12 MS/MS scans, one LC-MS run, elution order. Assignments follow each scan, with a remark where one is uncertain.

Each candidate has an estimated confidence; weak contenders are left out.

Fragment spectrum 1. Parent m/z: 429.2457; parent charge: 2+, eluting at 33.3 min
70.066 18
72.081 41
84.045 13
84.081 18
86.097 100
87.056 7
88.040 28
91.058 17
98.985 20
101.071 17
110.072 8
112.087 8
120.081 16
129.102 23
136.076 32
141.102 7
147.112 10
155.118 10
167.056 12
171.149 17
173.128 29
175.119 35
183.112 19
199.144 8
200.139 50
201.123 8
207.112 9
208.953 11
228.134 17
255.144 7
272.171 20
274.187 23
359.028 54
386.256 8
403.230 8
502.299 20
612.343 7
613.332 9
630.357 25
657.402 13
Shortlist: {"NLQVEVR": "medium", "NLQDLVR": "very low"}
Peak annotations, assuming the first:
70.066 18 ?
72.081 41 immonium V
84.045 13 immonium E-18
84.081 18 ?
86.097 100 immonium L/I
87.056 7 a1
88.040 28 ?
91.058 17 ?
98.985 20 ?
101.071 17 immonium Q
110.072 8 ?
112.087 8 immonium R-17
120.081 16 ?
129.102 23 ?
136.076 32 ?
141.102 7 ?
147.112 10 ?
155.118 10 ?
167.056 12 ?
171.149 17 ?
173.128 29 ?
175.119 35 y1
183.112 19 ?
199.144 8 ?
200.139 50 a2
201.123 8 ?
207.112 9 ?
208.953 11 ?
228.134 17 b2
255.144 7 ?
272.171 20 ?
274.187 23 y2
359.028 54 ?
386.256 8 ?
403.230 8 y3
502.299 20 y4
612.343 7 y5-18
613.332 9 y5-17
630.357 25 y5
657.402 13 ?

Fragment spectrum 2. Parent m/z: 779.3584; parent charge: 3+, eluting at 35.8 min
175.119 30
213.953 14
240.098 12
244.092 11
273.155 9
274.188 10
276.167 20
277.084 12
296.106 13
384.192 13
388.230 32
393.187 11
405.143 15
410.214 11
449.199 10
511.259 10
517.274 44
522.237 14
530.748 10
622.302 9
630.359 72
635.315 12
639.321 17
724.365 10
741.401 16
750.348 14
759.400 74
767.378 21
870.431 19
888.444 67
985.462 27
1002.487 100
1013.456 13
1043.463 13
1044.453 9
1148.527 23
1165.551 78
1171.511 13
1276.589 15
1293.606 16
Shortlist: not identified

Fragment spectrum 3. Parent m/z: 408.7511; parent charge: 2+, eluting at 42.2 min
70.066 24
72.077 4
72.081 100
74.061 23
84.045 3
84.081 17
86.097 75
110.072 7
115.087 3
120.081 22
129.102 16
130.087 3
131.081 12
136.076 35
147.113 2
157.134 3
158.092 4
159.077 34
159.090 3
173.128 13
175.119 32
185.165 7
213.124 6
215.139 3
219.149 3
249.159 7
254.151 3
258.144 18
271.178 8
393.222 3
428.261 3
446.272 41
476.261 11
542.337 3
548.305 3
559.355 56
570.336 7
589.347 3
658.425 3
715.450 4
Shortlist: {"TGVLGTLR": "fairly high"}
Intensity explained: 67% | Bonds covered: 5 of 7 | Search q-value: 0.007
Peak annotations:
70.066 24 ?
72.077 4 ?
72.081 100 immonium V
74.061 23 a1
84.045 3 ?
84.081 17 ?
86.097 75 immonium L/I
110.072 7 ?
115.087 3 ?
120.081 22 ?
129.102 16 ?
130.087 3 ?
131.081 12 a2
136.076 35 ?
147.113 2 ?
157.134 3 ?
158.092 4 y1-17
159.077 34 b2
159.090 3 ?
173.128 13 ?
175.119 32 y1
185.165 7 ?
213.124 6 ?
215.139 3 int. TL
219.149 3 ?
249.159 7 ?
254.151 3 ?
258.144 18 b3
271.178 8 y2-17
393.222 3 ?
428.261 3 y4-18
446.272 41 y4
476.261 11 ?
542.337 3 y5-17
548.305 3 ?
559.355 56 y5
570.336 7 ?
589.347 3 ?
658.425 3 y6
715.450 4 y7

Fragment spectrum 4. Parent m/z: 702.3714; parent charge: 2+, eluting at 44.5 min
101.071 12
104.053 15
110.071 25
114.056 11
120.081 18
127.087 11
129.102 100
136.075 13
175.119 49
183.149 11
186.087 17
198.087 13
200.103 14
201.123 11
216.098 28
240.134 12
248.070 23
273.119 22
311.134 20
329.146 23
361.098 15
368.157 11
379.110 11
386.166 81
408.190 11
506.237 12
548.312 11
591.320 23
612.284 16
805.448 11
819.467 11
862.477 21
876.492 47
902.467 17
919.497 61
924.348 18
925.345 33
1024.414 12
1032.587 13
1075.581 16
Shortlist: no reliable match

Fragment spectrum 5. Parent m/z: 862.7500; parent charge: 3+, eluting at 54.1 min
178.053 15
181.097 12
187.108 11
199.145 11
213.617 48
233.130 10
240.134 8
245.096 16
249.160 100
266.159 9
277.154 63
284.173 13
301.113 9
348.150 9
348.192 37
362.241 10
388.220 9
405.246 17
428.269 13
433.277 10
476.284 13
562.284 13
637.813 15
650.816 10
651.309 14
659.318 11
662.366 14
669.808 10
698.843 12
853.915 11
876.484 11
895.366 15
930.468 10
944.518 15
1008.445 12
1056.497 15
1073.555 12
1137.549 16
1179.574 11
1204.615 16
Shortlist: unidentified

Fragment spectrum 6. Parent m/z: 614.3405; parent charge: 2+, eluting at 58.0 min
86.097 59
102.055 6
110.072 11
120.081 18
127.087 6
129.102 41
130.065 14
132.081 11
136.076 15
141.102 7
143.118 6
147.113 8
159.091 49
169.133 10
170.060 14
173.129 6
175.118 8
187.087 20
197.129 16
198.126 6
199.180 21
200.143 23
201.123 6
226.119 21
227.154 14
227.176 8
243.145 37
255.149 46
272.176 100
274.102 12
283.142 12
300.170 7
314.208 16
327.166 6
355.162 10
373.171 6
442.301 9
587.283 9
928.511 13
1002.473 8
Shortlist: no peptide assigned

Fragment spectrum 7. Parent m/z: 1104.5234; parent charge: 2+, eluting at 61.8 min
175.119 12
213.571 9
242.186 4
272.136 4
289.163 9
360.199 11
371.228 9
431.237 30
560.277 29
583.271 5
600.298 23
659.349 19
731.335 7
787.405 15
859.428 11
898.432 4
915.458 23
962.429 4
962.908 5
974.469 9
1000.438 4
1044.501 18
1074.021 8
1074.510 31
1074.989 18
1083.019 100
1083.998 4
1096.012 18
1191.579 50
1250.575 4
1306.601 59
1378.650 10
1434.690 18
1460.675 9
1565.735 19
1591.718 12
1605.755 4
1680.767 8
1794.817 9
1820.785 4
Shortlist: no confident match

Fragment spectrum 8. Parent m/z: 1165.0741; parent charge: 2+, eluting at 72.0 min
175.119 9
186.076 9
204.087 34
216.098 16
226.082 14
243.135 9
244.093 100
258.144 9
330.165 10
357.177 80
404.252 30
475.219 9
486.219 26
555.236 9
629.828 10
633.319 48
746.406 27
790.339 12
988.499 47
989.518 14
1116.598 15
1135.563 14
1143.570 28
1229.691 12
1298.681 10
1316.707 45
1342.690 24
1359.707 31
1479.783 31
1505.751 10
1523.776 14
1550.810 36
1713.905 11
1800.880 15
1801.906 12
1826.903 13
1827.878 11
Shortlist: unassigned

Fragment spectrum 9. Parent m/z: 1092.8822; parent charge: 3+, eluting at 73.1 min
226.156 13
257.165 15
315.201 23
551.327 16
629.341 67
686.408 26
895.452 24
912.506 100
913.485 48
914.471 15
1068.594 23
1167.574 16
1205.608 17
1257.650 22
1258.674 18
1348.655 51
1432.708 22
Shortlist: no reliable match

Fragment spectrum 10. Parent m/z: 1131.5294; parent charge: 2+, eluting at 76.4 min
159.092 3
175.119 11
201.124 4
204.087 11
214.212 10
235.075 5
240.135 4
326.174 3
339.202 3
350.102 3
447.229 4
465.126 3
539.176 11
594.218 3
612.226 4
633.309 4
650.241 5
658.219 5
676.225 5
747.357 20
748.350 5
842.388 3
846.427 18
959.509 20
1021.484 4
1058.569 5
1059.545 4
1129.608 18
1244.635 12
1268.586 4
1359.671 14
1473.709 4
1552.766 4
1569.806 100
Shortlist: {"M[Oxidation]SVLWRGLMHMEERDAER": "medium"}
Peak annotations:
159.092 3 immonium W
175.119 11 y1
201.124 4 ?
204.087 11 ?
214.212 10 ?
235.075 5 b2
240.135 4 ?
326.174 3 ?
339.202 3 ?
350.102 3 ?
447.229 4 b4
465.126 3 ?
539.176 11 ?
594.218 3 ?
612.226 4 ?
633.309 4 b5
650.241 5 ?
658.219 5 ?
676.225 5 ?
747.357 20 ?
748.350 5 ?
842.388 3 ?
846.427 18 b7
959.509 20 b8
1021.484 4 ?
1058.569 5 ?
1059.545 4 ?
1129.608 18 ?
1244.635 12 ?
1268.586 4 ?
1359.671 14 ?
1473.709 4 ?
1552.766 4 ?
1569.806 100 ?

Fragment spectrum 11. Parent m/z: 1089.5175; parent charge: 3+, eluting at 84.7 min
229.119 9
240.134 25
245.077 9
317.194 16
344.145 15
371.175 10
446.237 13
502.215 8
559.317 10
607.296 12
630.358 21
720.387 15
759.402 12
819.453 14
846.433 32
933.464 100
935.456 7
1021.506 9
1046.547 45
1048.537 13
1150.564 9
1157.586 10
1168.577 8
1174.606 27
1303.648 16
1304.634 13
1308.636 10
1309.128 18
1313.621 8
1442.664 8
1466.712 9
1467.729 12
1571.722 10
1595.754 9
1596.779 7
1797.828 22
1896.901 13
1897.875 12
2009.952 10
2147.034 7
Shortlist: no reliable match

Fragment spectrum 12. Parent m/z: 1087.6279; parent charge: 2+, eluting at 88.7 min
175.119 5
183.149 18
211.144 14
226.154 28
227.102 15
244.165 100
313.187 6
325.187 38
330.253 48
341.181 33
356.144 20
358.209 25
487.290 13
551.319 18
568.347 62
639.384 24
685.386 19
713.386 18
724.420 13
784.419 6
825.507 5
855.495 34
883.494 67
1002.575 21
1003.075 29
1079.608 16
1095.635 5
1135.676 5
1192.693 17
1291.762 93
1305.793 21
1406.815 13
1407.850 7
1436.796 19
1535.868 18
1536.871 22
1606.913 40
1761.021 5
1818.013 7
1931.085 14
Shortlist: unidentified

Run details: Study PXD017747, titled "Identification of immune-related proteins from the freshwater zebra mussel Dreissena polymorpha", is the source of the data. Sample species: Dreissena polymorpha. Protein digestion was performed with trypsin. The experiment used Q Exactive HF as its mass spectrometer.